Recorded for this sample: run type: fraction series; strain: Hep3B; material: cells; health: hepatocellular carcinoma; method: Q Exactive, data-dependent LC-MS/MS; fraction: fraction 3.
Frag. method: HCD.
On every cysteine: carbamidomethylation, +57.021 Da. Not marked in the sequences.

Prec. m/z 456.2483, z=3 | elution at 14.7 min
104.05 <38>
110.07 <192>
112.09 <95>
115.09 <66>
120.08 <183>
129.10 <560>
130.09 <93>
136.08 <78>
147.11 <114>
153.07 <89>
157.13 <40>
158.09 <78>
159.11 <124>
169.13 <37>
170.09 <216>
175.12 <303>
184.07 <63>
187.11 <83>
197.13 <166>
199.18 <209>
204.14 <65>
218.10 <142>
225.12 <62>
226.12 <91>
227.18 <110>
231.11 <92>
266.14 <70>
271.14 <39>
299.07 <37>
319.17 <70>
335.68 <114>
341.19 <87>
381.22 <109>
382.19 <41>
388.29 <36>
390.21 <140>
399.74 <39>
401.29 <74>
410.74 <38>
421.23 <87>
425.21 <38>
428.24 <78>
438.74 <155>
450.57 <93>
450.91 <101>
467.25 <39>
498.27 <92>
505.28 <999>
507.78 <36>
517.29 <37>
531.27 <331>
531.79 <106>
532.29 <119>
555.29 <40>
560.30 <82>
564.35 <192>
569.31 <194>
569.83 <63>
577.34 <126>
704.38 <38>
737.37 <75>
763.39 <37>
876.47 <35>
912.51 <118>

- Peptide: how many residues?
  It contains 12 residues.

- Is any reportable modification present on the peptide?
  None to report.

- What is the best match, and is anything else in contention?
  NDKPGGPHYILR, probability 0.90

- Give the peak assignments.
  175.12 y1
401.29 y3
564.35 y4
399.74 y6++
428.24 y7++
912.51 y8
505.28 y9++
158.09 y1-NH3
531.27 b10-H2O++
450.57 precursor-NH3+++
110.07 immonium H
112.09 immonium R-NH3
136.08 immonium Y
450.91 precursor-NH3+++ M+1

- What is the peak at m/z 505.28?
  The m/z 505.28 peak is y9++, meaning the last 9 residues (PGGPHYILR), charge 2+.